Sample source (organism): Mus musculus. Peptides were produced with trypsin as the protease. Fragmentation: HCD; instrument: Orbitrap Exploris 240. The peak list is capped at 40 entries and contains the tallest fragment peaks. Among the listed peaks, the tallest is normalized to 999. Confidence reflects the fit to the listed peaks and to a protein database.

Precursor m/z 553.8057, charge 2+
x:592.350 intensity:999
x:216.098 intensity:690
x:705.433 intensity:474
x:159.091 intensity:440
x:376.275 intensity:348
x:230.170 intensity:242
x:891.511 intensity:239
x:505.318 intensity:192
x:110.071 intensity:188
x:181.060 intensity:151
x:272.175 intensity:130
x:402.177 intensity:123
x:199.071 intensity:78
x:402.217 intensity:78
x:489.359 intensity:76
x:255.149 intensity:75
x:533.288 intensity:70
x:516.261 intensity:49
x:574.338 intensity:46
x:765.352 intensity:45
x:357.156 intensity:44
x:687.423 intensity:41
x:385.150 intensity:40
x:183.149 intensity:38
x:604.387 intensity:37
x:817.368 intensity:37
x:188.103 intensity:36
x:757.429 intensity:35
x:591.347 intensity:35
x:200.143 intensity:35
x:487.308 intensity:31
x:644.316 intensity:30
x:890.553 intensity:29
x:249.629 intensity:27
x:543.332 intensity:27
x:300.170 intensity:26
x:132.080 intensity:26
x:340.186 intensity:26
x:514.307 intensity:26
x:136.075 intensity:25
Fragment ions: {"imm. W": 159.091, "a2": 188.103, "b2-NH3": 199.071, "b2": 216.098, "tag ion": 230.170, "int WL-CO": 272.175, "int WL": 300.170, "y1": 376.275, "b3-NH3": 385.150, "b3": 402.177, "y2-H2O": 487.308, "y2": 505.318, "y3-H2O": 574.338, "y3": 592.350, "y4-H2O": 687.423, "y4": 705.433, "y5": 891.511}
Sequence: SQWLSEK(tmt) (confidence 99%)
PTMs: a TMT 6/10/11-plex tag on K7
Chemical formula: C47[13C]4H80N11[15N]O15
Matched intensity: 78%
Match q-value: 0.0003
Residues the ladder does not order: S1-Q2